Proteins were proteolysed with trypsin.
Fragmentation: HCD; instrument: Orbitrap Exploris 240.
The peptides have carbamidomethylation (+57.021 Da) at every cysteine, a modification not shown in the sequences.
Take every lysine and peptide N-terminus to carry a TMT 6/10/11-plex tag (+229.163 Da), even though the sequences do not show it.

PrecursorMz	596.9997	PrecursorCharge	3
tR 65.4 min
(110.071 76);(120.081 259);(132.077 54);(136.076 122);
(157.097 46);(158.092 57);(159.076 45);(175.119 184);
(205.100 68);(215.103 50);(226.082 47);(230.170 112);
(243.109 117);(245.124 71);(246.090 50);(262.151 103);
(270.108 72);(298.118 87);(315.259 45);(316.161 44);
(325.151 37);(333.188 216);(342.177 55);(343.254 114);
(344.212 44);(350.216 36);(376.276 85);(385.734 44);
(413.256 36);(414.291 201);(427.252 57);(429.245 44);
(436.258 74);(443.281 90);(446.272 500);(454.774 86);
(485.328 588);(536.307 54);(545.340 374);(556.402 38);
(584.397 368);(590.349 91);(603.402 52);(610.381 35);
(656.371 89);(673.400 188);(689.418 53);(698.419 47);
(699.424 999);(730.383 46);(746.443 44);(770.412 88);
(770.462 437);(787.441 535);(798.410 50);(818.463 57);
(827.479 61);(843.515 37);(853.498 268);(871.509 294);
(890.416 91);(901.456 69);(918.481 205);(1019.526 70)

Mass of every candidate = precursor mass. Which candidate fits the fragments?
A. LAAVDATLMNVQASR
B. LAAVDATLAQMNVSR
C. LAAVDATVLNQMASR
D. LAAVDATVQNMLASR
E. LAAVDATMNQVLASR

Candidate E: LAAVDATMNQVLASR.

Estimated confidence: confident
Ion assignments:
- 158.092: y1-NH3
- 159.076: int. AS
- 175.119: y1
- 215.103: int. VD
- 230.170: intact tag
- 243.109: int. NQ
- 245.124: y2-NH3
- 246.090: int. MN
- 262.151: y2
- 315.259: a1
- 316.161: y3-NH3
- 333.188: y3
- 342.177: int. NQV
- 343.254: b1
- 414.291: b2
- 429.245: y4-NH3
- 446.272: y4
- 485.328: b3
- 545.340: y5
- 556.402: a4
- 584.397: b4
- 656.371: y6-NH3
- 673.400: y6
- 699.424: b5
- 770.412: y7-NH3
- 770.462: b6
- 787.441: y7
- 843.515: a7
- 853.498: b7-H2O
- 871.509: b7
- 901.456: y8-NH3
- 918.481: y8
- 1019.526: y9